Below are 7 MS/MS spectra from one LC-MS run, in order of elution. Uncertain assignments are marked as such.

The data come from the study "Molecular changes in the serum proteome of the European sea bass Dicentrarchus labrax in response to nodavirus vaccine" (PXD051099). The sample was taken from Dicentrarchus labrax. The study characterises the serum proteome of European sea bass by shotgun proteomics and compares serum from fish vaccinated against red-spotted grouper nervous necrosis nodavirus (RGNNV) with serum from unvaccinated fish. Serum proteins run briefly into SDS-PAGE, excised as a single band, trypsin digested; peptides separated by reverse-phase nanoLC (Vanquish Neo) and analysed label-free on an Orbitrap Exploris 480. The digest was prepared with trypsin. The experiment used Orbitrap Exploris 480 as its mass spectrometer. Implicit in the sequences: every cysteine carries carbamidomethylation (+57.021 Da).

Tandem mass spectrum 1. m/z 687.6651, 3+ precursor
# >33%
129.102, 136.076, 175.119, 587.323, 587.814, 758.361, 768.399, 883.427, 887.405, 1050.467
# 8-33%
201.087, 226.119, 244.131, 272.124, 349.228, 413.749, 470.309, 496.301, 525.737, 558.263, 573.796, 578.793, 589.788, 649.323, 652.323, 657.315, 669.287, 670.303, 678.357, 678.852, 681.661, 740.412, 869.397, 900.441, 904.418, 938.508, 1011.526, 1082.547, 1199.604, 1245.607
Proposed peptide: unknown

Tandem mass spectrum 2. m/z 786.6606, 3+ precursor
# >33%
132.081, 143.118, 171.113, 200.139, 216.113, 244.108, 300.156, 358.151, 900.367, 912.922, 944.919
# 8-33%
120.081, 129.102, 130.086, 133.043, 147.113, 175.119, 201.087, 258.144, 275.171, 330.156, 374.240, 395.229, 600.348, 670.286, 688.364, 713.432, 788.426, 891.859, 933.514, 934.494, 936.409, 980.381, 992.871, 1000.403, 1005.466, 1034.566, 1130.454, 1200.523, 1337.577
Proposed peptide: VAEVCPDCSSPIAMDNAEVQK plus a calcium ion in place of two protons (+37.947 Da), site not determined, probability 40%
Matched peaks:
  129.102 y(1)-H2O
  130.086 y(1)-NH3
  133.043 imm(C(cam))
  143.118 a(2)
  147.113 y(1)
  171.113 b(2)
  258.144 y(2)-NH3
  275.171 y(2)
  300.156 b(3)
  374.240 y(3)
  688.364 y(6)
  891.859 y(16)-NH3²⁺
  900.367 y(16)²⁺
  980.381 y(17)²⁺
  1005.466 y(9)

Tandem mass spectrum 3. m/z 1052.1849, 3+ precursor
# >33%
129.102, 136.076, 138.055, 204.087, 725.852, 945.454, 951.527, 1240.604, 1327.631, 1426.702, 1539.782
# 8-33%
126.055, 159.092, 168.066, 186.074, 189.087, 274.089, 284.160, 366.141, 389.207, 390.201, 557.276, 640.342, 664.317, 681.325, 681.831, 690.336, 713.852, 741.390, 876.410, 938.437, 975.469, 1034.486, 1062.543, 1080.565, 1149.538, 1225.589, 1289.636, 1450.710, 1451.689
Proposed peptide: TSISWKPYSQSNAYLVSCEPLTHLNEK via the M+2 peak, probability 99%
Formula: C140H214N36O45S
Backbone bonds with an ion: 15 of 26
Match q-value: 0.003
Matched peaks:
  129.102 y(1)-H2O
  136.076 imm(Y)
  159.092 imm(W)
  189.087 b(2)
  284.160 b(3)-H2O
  389.207 b(4)
  390.201 y(3)
  557.276 b(5)-H2O
  640.342 y(5)
  664.317 y(11)²⁺
  681.325 b(12)-H2O²⁺
  681.831 b(12)-H2O²⁺+i
  690.336 b(12)²⁺
  713.852 y(12)²⁺
  725.852 b(13)²⁺
  741.390 y(6)
  951.527 y(8)
  1080.565 y(9)
  1225.589 y(21)²⁺
  1240.604 y(10)
  1289.636 y(22)²⁺
  1327.631 y(11)
  1426.702 y(12)
  1450.710 b(13)
  1539.782 y(13)

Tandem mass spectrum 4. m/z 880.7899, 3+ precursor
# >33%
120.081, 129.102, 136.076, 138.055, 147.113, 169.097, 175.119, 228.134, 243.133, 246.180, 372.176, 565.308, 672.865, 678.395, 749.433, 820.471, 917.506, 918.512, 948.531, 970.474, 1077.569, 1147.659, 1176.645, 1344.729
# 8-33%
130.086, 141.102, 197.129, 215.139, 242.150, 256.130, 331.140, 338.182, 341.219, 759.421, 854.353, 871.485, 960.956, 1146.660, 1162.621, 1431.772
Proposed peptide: GAVIQCVNQPAASPAVQ[+0.9840]QAAIQVYR, probability 98%
Formula: C114H186N34O36S
Backbone bonds with an ion: 14 of 24
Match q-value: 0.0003
Matched peaks:
  136.076 imm(Y)
  141.102 internal PA-CO
  169.097 internal PA
  175.119 y(1)
  228.134 b(3)
  242.150 internal IQ
  256.130 internal ASP
  338.182 y(2)
  341.219 b(4)
  565.308 y(4)
  672.865 y(12)²⁺
  678.395 y(5)
  749.433 y(6)
  820.471 y(7)
  948.531 y(8)
  970.474 b(9)
  1077.569 y(9)
  1176.645 y(10)
  1344.729 y(12)
  1431.772 y(13)

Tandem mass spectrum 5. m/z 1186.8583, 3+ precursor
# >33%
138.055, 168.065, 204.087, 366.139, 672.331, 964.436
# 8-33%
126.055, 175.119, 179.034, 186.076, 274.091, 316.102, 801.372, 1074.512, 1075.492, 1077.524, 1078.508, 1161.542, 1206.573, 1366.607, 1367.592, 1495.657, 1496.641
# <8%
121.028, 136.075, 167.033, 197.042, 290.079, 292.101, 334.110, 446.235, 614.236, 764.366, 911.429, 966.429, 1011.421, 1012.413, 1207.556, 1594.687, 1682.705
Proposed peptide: GFCKASLFYSPTNDADTSVECEIYEPEAAER via the M+2 peak, probability 90%
Formula: C153H226N38O56S2
Backbone bonds with an ion: 14 of 30
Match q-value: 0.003
Matched peaks:
  136.075 imm(Y)
  175.119 y(1)
  446.235 y(4)
  672.331 y(6)
  764.366 b(7)
  801.372 y(7)
  911.429 b(8)
  964.436 y(8)
  1074.512 b(9)
  1077.524 y(9)
  1161.542 b(10)
  1206.573 y(10)
  1366.607 y(11)
  1495.657 y(12)
  1594.687 y(13)
  1682.705 b(30)-H2O²⁺

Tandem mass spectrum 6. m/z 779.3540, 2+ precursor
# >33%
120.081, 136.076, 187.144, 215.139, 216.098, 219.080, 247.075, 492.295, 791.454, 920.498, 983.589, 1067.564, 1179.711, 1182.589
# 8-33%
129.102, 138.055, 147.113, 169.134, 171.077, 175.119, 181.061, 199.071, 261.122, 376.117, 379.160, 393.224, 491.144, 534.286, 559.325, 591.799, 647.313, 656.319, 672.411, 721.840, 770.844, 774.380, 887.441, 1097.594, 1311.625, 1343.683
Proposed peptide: DMEDFEGNKVFAR, probability 99%
Formula: C67H100N18O23S
Backbone bonds with an ion: 9 of 12
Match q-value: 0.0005
Matched peaks:
  120.081 imm(F)
  175.119 y(1)
  219.080 a(2)
  247.075 b(2)
  376.117 b(3)
  393.224 y(3)
  491.144 b(4)
  492.295 y(4)
  534.286 y(9)²⁺
  591.799 y(10)²⁺
  647.313 y(11)-H2O²⁺
  656.319 y(11)²⁺
  721.840 y(12)²⁺
  770.844 prec-NH3²⁺
  791.454 y(7)
  920.498 y(8)
  1067.564 y(9)
  1182.589 y(10)
  1311.625 y(11)

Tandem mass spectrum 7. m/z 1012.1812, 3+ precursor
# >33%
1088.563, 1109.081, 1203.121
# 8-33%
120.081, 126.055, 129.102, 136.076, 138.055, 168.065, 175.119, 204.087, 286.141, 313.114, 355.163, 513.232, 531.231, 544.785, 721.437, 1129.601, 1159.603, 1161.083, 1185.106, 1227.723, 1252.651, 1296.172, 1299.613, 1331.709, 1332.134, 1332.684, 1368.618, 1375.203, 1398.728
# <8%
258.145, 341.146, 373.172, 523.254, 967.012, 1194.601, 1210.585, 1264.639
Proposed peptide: DGISASVSTPSTGFLGLQLN[+0.9840]GRVPSQMSAR, probability 90%
Formula: C128H212N38O45S
Backbone bonds with an ion: 9 of 29
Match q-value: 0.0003
Matched peaks:
  120.081 imm(F)
  175.119 y(1)
  258.145 a(3)
  286.141 b(3)
  355.163 b(4)-H2O
  373.172 b(4)
  513.232 b(6)-H2O
  544.785 y(10)²⁺
  1088.563 y(10)
  1109.081 y(21)²⁺
  1159.603 y(22)²⁺
  1194.601 y(23)-NH3²⁺
  1203.121 y(23)²⁺
  1252.651 y(24)²⁺
  1296.172 y(25)²⁺
  1375.203 y(27)²⁺